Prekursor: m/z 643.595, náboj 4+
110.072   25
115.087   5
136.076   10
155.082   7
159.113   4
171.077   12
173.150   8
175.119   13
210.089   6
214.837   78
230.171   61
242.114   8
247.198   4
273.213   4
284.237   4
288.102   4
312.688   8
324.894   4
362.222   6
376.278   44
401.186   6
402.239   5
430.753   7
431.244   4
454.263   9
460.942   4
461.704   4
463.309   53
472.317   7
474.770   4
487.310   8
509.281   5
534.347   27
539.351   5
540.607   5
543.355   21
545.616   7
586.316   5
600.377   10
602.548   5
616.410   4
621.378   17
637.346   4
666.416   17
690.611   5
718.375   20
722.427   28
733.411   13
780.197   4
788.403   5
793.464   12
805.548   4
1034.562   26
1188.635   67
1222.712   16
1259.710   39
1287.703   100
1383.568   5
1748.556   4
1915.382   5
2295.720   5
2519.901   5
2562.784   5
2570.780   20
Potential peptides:
  (+229.16)-SHLVHGSSPGVM(+15.99)GTSVATSASK(+229.16) - 0.99
Calculated mass: 2570.3528 Da
Share of listed intensity explained: 59%
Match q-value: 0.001
From protein: Nuclear pore complex protein Nup214 (NUP214, P35658)
Location: 1038-1059
Protein's organism: Homo sapiens
Measured neutral mass: 2570.351 Da
Ions assigned:
110.072   25 imm H
115.087   5 unknown
136.076   10 unknown
155.082   7 internal-PG
159.113   4 unknown
171.077   12 unknown
173.150   8 unknown
175.119   13 unknown
210.089   6 unknown
214.837   78 unknown
230.171   61 whole tag
242.114   8 internal-SPG
247.198   4 unknown
273.213   4 unknown
284.237   4 unknown
288.102   4 unknown
312.688   8 unknown
324.894   4 unknown
362.222   6 unknown
376.278   44 y1
401.186   6 internal-PGVM(+15.99)
402.239   5 b5++
430.753   7 b6++
431.244   4 unknown
454.263   9 b2
460.942   4 unknown
461.704   4 unknown
463.309   53 y2
472.317   7 unknown
474.770   4 unknown
487.310   8 unknown
509.281   5 unknown
534.347   27 y3
539.351   5 a3
540.607   5 unknown
543.355   21 unknown
545.616   7 unknown
586.316   5 unknown
600.377   10 unknown
602.548   5 unknown
616.410   4 unknown
621.378   17 y4
637.346   4 unknown
666.416   17 b4
690.611   5 unknown
718.375   20 unknown
722.427   28 y5
733.411   13 unknown
780.197   4 unknown
788.403   5 unknown
793.464   12 y6
805.548   4 unknown
1034.562   26 b8
1188.635   67 b10
1222.712   16 unknown
1259.710   39 a11
1287.703   100 b11
1383.568   5 unknown
1748.556   4 unknown
1915.382   5 unknown
2295.720   5 unknown
2519.901   5 unknown
2562.784   5 unknown
2570.780   20 unknown

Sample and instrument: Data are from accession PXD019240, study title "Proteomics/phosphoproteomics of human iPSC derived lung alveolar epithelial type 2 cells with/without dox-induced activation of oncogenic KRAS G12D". Source species: Homo sapiens. Sample details: strain: iPSC line with NKX2-1 GFP and SFTPC tdTomato reporters; material: iPSC-derived alveolar epithelial type 2 cells; genotype: doxycycline-inducible KRAS G12D in AAVS1; extract: whole proteome; tmt mix: doxycycline vs vehicle. The protease here was trypsin. Recorded on Q Exactive HF-X. Processing: isotope clusters collapsed and converted to charge 1; other peaks left as measured.